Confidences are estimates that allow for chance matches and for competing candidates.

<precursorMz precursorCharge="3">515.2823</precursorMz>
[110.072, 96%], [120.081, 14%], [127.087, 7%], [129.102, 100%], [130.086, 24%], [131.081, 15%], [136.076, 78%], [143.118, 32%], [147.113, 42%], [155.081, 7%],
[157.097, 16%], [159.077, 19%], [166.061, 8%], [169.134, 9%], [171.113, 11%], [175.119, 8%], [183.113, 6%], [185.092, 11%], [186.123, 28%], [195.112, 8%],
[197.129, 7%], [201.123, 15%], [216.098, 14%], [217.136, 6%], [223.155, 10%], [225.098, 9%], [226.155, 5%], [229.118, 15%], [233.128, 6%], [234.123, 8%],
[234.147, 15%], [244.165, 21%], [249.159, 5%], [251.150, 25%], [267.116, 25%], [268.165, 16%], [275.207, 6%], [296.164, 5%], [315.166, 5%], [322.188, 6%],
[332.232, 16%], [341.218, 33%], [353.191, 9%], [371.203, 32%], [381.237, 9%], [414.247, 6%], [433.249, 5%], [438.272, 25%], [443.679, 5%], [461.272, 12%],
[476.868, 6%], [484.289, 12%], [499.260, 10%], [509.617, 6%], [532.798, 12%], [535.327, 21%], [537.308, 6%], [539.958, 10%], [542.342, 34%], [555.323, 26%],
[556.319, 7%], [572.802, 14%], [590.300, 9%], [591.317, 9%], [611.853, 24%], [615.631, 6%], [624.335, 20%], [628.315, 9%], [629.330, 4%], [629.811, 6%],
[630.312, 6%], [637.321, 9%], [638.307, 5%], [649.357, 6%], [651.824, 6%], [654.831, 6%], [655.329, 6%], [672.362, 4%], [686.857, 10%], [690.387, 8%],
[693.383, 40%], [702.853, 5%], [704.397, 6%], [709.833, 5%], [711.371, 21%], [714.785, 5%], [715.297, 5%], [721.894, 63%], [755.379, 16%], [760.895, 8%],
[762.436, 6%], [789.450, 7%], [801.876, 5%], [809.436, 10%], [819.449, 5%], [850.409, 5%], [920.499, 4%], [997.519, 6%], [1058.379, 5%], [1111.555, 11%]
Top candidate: TGYIRVVMYEGKK
Certainty: firm
Mods: none
Formula: C70H114N18O19S
Calculated monoisotopic mass: 1542.8228 Da
Explained intensity: 35%
Matched peaks:
* 129.102 = y1-H2O
* 130.086 = y1-NH3
* 131.081 = a2
* 136.076 = imm Y
* 147.113 = y1
* 159.077 = b2
* 275.207 = y2
* 296.164 = b5²⁺
* 315.166 = internal-EGK
* 332.232 = y3
* 461.272 = y4
* 591.317 = b5
* 611.853 = y10²⁺
* 624.335 = y5
* 690.387 = b6
* 693.383 = y11²⁺
* 721.894 = y12²⁺
* 755.379 = y6
* 789.450 = b7
* 920.499 = b8

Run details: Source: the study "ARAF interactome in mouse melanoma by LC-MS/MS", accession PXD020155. Organism of origin: Mus musculus. Sample conditions: strain: NRAS-mutated mouse melanoma cells; material: cultured melanoma cells; medium: HAM F-12 with 10% fetal bovine serum; extract: anti-ARAF immunoprecipitation, on-bead tryptic digest. Proteolytic enzyme: trypsin. The mass spectrometer used was Q Exactive HF-X, with HCD as the fragmentation method.